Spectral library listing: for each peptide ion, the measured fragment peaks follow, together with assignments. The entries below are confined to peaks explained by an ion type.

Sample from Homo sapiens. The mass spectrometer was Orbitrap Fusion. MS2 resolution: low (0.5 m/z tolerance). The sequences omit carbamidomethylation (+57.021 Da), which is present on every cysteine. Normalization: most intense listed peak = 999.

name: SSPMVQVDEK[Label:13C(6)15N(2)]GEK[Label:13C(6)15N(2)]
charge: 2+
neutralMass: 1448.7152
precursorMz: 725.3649
MZ: [137.07,147.03,155.05,157.04,175.08,254.08,266.11,272.04,323.08,341.12,385.17,403.09,459.27,474.24,477.27,484.24,502.25,588.36,589.78,606.35,607.45,629.47,630.24,638.48,703.39,721.30,722.21,820.37,821.34,827.33,930.42,931.42,932.37,948.40,949.43,1029.46,1047.49,1048.52,1178.51,1179.47,1275.57,1276.48]
y: [282,163,127,38,100,152,52,81,43,148,41,130,40,72,153,61,69,53,83,204,59,83,77,999,57,255,74,357,121,48,169,331,125,519,262,49,681,349,239,160,124,100]
annotation: ["y1-H2O","a2","y1","b2-H2O","b2","b3-H2O","y2-H2O","b3","y3-H2O","y3","b4-H2O","b4","y4-H2O","a5","y4","b5-H2O","b5","y5-H2O","y10++","y5","y5 13C","y11-H2O++","b6","y11++","y6-H2O","y6","y6 13C","y7","y7 13C","b8-NH3","y8-H2O","y8-NH3","y8-NH3 13C","y8","y8 13C","y9-H2O","y9","y9 13C","y10","y10 13C","y11","y11 13C"]
Reliability: 99%

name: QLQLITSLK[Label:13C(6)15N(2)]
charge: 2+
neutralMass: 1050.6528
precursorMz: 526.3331
MZ: [137.09,155.09,214.13,224.10,242.13,250.10,268.19,337.21,352.25,353.14,354.16,355.22,356.16,370.17,455.24,456.26,457.25,465.32,517.48,569.34,570.32,578.35,682.45,683.46,766.38,793.49,794.42,810.47,811.53,923.56]
y: [643,514,650,366,446,86,270,86,276,999,255,587,96,90,83,950,210,261,743,665,156,167,534,213,85,335,116,395,245,90]
annotation: ["y1-H2O","y1","a2","b2-H2O","b2","y2-H2O","y2","y3-H2O","b3-H2O","b3-NH3","b3-NH3 13C","y3","y3 13C","b3","a4","y4","y4 13C","b4-H2O","precursor-H2O++","y5","y5 13C","b5-H2O","y6","y6 13C","b7-H2O","y7-NH3","y7-NH3 13C","y7","y7 13C","y8"]
Reliability: 99%

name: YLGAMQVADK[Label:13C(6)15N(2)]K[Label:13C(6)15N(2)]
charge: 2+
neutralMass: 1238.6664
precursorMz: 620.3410
MZ: [155.03,249.13,277.15,291.23,334.11,405.21,406.23,418.28,477.34,482.40,558.28,576.35,687.36,704.34,835.43,836.36,906.46,963.47,964.44,1076.53]
y: [175,999,209,224,185,74,92,91,149,183,81,142,81,95,189,69,68,847,421,110]
annotation: ["y1","a2","b2","y2","b3","b4","y3","y7++","y4","y9++","y5-H2O","y5","y6-NH3","y6","y7","y7 13C","y8","y9","y9 13C","y10"]
Reliability: 99%

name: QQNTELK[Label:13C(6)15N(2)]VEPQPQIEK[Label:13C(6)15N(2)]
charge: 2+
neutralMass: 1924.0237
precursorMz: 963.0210
MZ: [155.12,239.16,240.06,257.12,266.11,284.16,353.12,354.13,371.18,379.23,397.32,454.19,455.19,583.19,584.17,601.28,622.40,623.38,696.36,714.26,733.35,832.36,847.46,848.46,931.48,932.41,933.36,954.25,958.51,976.50,977.42,1057.48,1060.54,1061.52,1062.45,1075.55,1076.53,1078.52,1079.61,1194.58,1211.61,1212.61,1285.58,1286.55,1287.55,1303.59,1304.66,1324.71,1325.69,1453.81,1668.74]
y: [114,89,122,101,99,128,71,117,62,84,170,60,142,88,132,59,712,189,135,65,65,70,577,172,90,160,70,999,133,156,100,66,83,236,97,287,128,124,81,60,270,132,86,238,128,112,76,194,96,84,73]
annotation: ["y1","b2-H2O","b2-NH3","b2","y2-H2O","y2","b3-H2O","b3-NH3","b3","y3-H2O","y3","b4-H2O","b4-NH3","b5-H2O","b5-NH3","b5","y5","y5 13C","b6-H2O","b6","y6-NH3","b7-H2O","y7","y7 13C","b8-H2O","b8-NH3","b8-NH3 13C","precursor-H2O++","y8-H2O","y8","y8 13C","y9-H2O","b9-H2O","b9-NH3","b9-NH3 13C","y9","y9 13C","b9","b9 13C","y10-NH3","y10","y10 13C","b11-H2O","b11-NH3","b11-NH3 13C","b11","b11 13C","y11","y11 13C","y12","y14"]
Reliability: 99%

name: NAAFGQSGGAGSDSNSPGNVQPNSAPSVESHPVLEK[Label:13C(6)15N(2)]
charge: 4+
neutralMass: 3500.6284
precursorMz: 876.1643
MZ: [186.06,257.09,266.09,284.11,397.31,404.23,479.19,496.25,589.25,593.38,594.31,615.50,676.21,699.02,715.30,733.36,800.01,817.44,861.35,918.36,946.43,947.38,1005.28,1047.73,1132.55,1211.53,1229.55,1230.54,1300.59,1387.67,1598.70,1599.69]
y: [392,333,84,137,108,190,149,217,119,473,162,376,97,159,105,100,592,153,98,84,245,134,114,405,95,100,999,664,92,98,277,256]
annotation: ["b2","b3","y2-H2O","y2","y3","b4","y4-NH3","y4","b6","y5","y5 13C","y11++","b7","y20+++","b8-H2O","b8","y15++","y7","b10","b11","y8","y8 13C","b12","y20++","y10","y11-H2O","y11","y11 13C","y12","y13","y15","y15 13C"]
Reliability: 99%

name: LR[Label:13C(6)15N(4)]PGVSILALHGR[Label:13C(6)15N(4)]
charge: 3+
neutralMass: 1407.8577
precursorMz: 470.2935
MZ: [167.06,185.12,190.07,225.15,242.13,280.20,361.19,379.19,434.22,492.31,533.33,563.32,564.33,620.34,621.33,676.41,677.44,733.45,734.46,846.55,917.50]
y: [199,926,319,161,420,175,214,693,135,611,179,999,242,862,250,645,196,574,217,144,145]
annotation: ["y1-H2O","y1","y3++","y2-NH3","y2","b2","y3-H2O","y3","b4","y4","b5","y5","y5 13C","b6","b6 13C","y6","y6 13C","b7","b7 13C","b8","b9"]
Reliability: 99%